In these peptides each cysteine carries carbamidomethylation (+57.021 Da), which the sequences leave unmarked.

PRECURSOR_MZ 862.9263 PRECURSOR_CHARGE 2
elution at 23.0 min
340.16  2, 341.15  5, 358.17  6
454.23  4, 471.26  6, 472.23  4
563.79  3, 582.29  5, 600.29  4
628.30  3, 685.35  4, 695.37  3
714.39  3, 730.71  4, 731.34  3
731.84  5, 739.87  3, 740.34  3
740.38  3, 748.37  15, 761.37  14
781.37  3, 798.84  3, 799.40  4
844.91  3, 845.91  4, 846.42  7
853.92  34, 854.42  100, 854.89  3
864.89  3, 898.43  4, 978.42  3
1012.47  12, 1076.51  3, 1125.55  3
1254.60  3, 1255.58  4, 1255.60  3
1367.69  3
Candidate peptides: {"QTQIEINHEQDEIK": 0.99}
Modified residues: none
Matched intensity: 77%
Bond coverage: 7 of 13
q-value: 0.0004
Precursor neutral mass: 1723.838 Da
Order not shown by the fragments: Q1-T2, E9-K14
Peaks accounted for:
340.16  2 "b3-H2O", 341.15  5 "b3-NH3", 358.17  6 "b3"
454.23  4 "b4-NH3", 471.26  6 "b4", 472.23  4 "none"
563.79  3 "none", 582.29  5 "b5-H2O", 600.29  4 "b5"
628.30  3 "none", 685.35  4 "none", 695.37  3 "b6-H2O"
714.39  3 "none", 730.71  4 "none", 731.34  3 "none"
731.84  5 "none", 739.87  3 "y12-NH3^2+", 740.34  3 "none"
740.38  3 "none", 748.37  15 "y12^2+", 761.37  14 "y6"
781.37  3 "none", 798.84  3 "none", 799.40  4 "none"
844.91  3 "none", 845.91  4 "none", 846.42  7 "none"
853.92  34 "precursor-H2O^2+", 854.42  100 "precursor-NH3^2+", 854.89  3 "none"
864.89  3 "none", 898.43  4 "y7", 978.42  3 "none"
1012.47  12 "y8", 1076.51  3 "b9-NH3", 1125.55  3 "y9"
1254.60  3 "y10", 1255.58  4 "none", 1255.60  3 "y10 isotope"
1367.69  3 "y11"

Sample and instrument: Taxonomy: Adineta vaga. Recorded for this sample: material: whole animal soluble protein extract. Digested with trypsin. The mass spectrometer was timsTOF Pro.